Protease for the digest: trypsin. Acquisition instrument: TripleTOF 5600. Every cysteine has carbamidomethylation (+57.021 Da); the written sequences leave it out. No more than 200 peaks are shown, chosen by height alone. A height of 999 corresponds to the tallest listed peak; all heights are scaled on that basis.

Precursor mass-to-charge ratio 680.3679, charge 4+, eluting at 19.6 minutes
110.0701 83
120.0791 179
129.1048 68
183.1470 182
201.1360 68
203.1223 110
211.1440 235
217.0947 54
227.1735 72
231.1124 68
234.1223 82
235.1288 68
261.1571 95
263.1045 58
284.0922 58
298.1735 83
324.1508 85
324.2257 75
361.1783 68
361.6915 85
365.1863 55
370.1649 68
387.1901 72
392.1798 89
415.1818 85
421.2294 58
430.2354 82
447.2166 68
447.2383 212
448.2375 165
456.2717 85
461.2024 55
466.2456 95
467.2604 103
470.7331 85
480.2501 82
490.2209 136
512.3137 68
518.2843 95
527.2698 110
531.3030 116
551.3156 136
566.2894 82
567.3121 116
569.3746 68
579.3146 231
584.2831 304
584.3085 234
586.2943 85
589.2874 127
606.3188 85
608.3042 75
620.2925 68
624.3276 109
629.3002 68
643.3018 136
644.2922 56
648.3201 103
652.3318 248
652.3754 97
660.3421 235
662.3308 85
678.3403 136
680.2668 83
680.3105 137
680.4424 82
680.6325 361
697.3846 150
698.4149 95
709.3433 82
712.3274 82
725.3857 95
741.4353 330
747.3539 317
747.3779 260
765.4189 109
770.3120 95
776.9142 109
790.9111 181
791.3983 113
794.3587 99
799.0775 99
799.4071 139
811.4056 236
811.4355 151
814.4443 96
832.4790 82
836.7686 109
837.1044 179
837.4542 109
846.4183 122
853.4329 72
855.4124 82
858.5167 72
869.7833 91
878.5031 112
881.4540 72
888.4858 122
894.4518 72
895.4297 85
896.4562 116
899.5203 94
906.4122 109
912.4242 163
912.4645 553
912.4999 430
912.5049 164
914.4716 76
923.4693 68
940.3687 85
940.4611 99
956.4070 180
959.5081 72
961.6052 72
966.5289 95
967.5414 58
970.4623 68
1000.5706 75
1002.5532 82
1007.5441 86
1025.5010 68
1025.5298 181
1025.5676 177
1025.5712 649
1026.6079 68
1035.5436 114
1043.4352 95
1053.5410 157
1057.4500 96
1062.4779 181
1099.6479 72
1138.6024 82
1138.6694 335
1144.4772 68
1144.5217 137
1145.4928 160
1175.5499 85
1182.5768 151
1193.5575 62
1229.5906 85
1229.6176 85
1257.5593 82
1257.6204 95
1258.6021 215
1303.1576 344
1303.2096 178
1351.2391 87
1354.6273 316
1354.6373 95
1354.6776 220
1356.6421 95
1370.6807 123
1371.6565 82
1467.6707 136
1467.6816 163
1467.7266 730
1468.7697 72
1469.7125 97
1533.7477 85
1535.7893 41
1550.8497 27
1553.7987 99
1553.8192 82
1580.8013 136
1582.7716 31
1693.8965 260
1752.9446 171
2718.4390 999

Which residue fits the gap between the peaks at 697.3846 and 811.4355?
gap=114.0509; residue=asparagine (N); residue mass=114.0429

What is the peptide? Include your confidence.
- LPLSSVTHMSIEGDILITNIHWGGK - 99%

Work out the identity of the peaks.
110.0701 → imm H
183.1470 → a2
211.1440 → b2
261.1571 → y3
324.2257 → b3
387.1901 → int(SIEG)
415.1818 → int(IEGD)
447.2383 → y4
466.2456 → int(TNIH)
518.2843 → y14+++
527.2698 → b10++
584.2831 → y5
697.3846 → y6
698.4149 → b7
776.9142 → y14++
790.9111 → b15++
799.0775 → y22+++
799.4071 → y22+++ isotope
811.4355 → y7
836.7686 → y23+++
837.1044 → y23+++ isotope
894.4518 → y8-H2O
895.4297 → y8-NH3
912.4645 → y8
966.5289 → b9
1007.5441 → y9-H2O
1025.5676 → y9
1035.5436 → b10-H2O
1053.5410 → b10
1303.1576 → y24++
1467.7266 → b14
1535.7893 → y14-NH3
1580.8013 → b15
1693.8965 → b16
1752.9446 → y16
2718.4390 → prec

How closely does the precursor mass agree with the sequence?
The computed m/z is 680.3625; the error is therefore +7.9 ppm.